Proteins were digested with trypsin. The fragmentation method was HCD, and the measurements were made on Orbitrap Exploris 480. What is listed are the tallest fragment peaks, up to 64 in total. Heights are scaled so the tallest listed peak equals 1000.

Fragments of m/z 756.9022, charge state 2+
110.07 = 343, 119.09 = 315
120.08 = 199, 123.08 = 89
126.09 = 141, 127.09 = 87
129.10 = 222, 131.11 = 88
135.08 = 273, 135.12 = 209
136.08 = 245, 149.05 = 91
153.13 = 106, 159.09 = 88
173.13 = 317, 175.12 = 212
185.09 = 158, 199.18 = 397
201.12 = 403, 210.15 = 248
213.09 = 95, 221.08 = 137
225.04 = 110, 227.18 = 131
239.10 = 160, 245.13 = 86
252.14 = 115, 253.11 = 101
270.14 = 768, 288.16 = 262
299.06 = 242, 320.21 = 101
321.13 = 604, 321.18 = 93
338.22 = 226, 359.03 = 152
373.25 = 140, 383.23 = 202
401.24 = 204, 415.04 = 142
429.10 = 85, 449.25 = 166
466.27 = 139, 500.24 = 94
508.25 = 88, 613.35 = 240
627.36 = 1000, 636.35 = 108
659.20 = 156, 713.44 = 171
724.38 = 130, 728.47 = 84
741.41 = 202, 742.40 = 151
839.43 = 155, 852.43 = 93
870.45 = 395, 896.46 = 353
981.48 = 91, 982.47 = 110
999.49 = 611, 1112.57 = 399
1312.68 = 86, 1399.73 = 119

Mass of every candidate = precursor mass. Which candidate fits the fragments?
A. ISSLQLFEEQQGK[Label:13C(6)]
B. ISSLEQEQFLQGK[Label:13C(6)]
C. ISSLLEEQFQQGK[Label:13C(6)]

(C)

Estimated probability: 0.99
Peak labels: 153.13 (y1) | 210.15 (y2) | 338.22 (y3) | 466.27 (y4) | 613.35 (y5) | 741.41 (y6) | 870.45 (y7) | 999.49 (y8) | 500.24 (y8++) | 1112.57 (y9) | 1312.68 (y11) | 1399.73 (y12) | 201.12 (b2) | 288.16 (b3) | 401.24 (b4) | 135.12 (y1-H2O) | 320.21 (y3-H2O) | 321.18 (y3-NH3) | 449.25 (y4-NH3) | 724.38 (y6-NH3) | 852.43 (y7-H2O) | 981.48 (y8-H2O) | 982.47 (y8-NH3) | 270.14 (b3-H2O) | 383.23 (b4-H2O) | 173.13 (a2) | 373.25 (a4) | 199.18 (internal LL-CO) | 227.18 (internal LL) | 120.08 (immonium F)